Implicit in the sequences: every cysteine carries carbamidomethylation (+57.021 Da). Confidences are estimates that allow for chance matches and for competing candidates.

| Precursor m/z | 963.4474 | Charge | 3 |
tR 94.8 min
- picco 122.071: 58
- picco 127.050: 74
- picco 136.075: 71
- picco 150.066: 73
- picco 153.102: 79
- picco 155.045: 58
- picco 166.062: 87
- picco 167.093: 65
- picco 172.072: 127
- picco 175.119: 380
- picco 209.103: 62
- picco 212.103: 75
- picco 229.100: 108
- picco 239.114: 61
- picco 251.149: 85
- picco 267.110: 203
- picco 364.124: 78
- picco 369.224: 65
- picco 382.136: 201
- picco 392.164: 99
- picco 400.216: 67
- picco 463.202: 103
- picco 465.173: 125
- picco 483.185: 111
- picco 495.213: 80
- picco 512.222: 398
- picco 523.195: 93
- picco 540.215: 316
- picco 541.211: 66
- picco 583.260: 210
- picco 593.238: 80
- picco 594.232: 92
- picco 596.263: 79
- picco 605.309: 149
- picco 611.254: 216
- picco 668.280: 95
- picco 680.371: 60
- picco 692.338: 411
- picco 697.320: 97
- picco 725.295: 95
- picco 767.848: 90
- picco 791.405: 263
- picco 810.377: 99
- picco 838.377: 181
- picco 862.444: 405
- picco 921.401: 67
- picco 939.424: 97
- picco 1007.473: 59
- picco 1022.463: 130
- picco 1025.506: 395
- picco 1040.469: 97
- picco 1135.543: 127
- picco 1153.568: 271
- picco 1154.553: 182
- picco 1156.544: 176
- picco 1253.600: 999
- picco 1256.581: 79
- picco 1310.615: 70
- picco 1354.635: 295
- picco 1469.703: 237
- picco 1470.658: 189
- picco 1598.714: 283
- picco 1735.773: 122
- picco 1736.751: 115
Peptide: GNSSGHAGGITTLHEDTPMYAVSGMIER - 0.99
Modified residues: none; Chemical formula: C120H190N36O43S2; Mass error: -0.9 ppm; Cleavages seen: 19 of 27; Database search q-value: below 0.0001; From protein: Type IV secretion system protein (pilX11, B1VJ56); Position in protein: 258-285; Observed mass: 2887.320 Da
Labelled peaks:
175.119,y1
605.309,y5
692.338,y6
791.405,y7
862.444,y8
1025.506,y9
1156.544,y10
1253.600,y11
1354.635,y12
1598.714,y14
1735.773,y15
172.072,b2
540.215,b6
611.254,b7
668.280,b8
725.295,b9
838.377,b10
939.424,b11
1040.469,b12
1153.568,b13
767.848,b16^2
400.216,y3-17
155.045,b2-17
523.195,b6-17
593.238,b7-18
594.232,b7-17
921.401,b11-18
1022.463,b12-18
512.222,b12-17^2
1135.543,b13-18
583.260,a7
209.103,int HA
229.100,int PM
239.114,int HE-28
251.149,int LH
267.110,int HE
364.124,int HED-18
382.136,int HED
392.164,int PMY
463.202,int PMYA
483.185,int HEDT
136.075,imm Y

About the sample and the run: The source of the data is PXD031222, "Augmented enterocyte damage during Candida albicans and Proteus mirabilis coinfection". Species listed for the study: Candida albicans and Proteus mirabilis HI4320. Recorded for this sample: strain: HI4320; medium: KBM cell culture medium; treatment: none (unconditioned medium); time: 5 h. The proteins underwent trypsin digestion. Instrument of acquisition: Q Exactive HF.